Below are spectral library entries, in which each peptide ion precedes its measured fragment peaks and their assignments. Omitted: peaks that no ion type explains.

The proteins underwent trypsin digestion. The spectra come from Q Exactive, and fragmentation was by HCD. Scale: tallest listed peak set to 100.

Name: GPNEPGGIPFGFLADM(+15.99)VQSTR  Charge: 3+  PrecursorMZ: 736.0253
```
155.081  7% = b2
175.119  22% = y1
212.103  21% = internal PN
216.098  14% = internal QS
217.133  20% = internal PF-CO
245.128  7% = internal PF
263.069  13% = internal DM(+15.99)
269.123  7% = b3
276.166  13% = y2
302.150  24% = internal PFG
325.187  18% = internal PGGI
334.106  12% = internal ADM(+15.99)
341.147  5% = internal PNE
363.198  47% = y3
370.172  6% = a4
381.143  15% = b4-NH3
398.167  23% = b4
449.217  15% = internal PFGF
474.233  13% = y4-NH3
491.257  49% = y4
590.327  37% = y5
609.268  12% = b7
673.360  26% = y6-CH4SO
694.355  16% = a8
704.338  18% = b8-H2O
705.327  17% = b8-NH3
722.348  62% = b8
788.390  57% = y7-CH4SO
852.384  45% = y7
859.426  71% = y8-CH4SO
923.423  100% = y8
966.482  5% = b10
972.513  22% = y9-CH4SO
1023.484  51% = b11
1036.507  27% = y9
1142.557  6% = a12
1170.557  43% = b12
1176.602  22% = y11-CH4SO
1240.599  6% = y11
1420.726  12% = y13-CH4SO
1484.711  13% = y13
```
Confidence: 0.99